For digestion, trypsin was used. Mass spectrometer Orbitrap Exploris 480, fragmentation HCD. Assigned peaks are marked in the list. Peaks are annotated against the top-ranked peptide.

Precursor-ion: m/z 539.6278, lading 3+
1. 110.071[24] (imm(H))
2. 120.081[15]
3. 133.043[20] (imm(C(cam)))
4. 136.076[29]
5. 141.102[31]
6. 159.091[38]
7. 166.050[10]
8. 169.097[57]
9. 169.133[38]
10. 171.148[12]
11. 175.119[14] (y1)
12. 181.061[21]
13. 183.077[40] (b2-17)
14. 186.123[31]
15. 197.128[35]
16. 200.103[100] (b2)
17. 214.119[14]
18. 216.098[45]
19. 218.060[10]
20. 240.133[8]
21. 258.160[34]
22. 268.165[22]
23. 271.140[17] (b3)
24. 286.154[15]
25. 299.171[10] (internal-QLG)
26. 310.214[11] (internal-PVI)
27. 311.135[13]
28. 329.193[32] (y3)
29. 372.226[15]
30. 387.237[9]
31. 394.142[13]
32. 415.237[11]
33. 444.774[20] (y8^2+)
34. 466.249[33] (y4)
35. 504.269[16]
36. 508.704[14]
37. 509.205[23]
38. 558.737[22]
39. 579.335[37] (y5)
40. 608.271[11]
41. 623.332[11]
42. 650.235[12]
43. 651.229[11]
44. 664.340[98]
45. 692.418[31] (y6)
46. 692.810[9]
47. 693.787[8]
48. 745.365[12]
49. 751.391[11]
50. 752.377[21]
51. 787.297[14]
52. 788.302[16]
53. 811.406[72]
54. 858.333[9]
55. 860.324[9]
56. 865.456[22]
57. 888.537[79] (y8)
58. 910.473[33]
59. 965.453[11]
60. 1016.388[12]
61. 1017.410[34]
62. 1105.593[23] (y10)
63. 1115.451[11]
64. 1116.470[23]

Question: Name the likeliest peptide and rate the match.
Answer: AQAQLGC(cam)PVIIHPGR
Conf.: high, 99%

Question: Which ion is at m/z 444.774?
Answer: The peak at m/z 444.774 belongs to y8^2+, i.e. the last 8 residues (PVIIHPGR), charge 2+.

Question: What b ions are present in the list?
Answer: b2 and b3.

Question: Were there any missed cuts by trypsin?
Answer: No.

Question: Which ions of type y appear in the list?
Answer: y1, y3, y4, y5, y6, y8 and y10.